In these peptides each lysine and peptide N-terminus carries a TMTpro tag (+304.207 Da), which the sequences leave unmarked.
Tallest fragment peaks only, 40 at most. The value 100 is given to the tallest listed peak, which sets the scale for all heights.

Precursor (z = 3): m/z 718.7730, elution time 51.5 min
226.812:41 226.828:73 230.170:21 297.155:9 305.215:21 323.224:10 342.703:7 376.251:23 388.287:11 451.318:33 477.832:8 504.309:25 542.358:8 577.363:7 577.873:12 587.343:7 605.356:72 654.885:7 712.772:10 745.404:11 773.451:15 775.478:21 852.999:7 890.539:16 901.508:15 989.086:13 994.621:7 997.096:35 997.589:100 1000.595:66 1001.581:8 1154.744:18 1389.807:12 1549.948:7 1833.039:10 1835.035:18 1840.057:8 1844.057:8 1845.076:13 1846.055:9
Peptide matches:
1. AGATPAQVAEAKK (confidence 99%)
Modifications: only the fixed ones
Formula: C77[13C]21H167N19[15N]6O27
Bonds covered: 9 of 12
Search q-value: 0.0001
Species: Bdellovibrio bacteriovorus
Observed mass: 2153.297 Da
Stretches of unproven order: G2-A3, P5-A6, A11-K12
Fragment assignments:
- b4+, 605.36
- y1+, 451.32
- b3+, 504.31
- b1+, 376.25
- y9++, 775.48
- whole tag, 305.22
- y5+, 1154.74
- b7+, 901.51
- b6+, 773.45
- y5++, 577.87
- parent-H2O+++, 712.77
- internal-PAQ, 297.16
- y3++, 477.83
- y4++, 542.36
- y11-NH3++, 853.00
- b4-H2O+, 587.34
- y9+, 1549.95
- a4+, 577.36

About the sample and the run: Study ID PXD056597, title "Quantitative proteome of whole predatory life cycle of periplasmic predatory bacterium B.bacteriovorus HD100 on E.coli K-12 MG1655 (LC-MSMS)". Derived from Bdellovibrio bacteriovorus HD100. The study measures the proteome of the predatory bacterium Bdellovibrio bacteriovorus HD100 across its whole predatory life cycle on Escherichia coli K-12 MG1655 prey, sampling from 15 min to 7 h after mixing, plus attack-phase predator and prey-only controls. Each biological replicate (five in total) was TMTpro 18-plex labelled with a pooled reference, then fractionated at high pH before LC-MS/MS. Protease for the digest: trypsin. MS used: Orbitrap Fusion Lumos.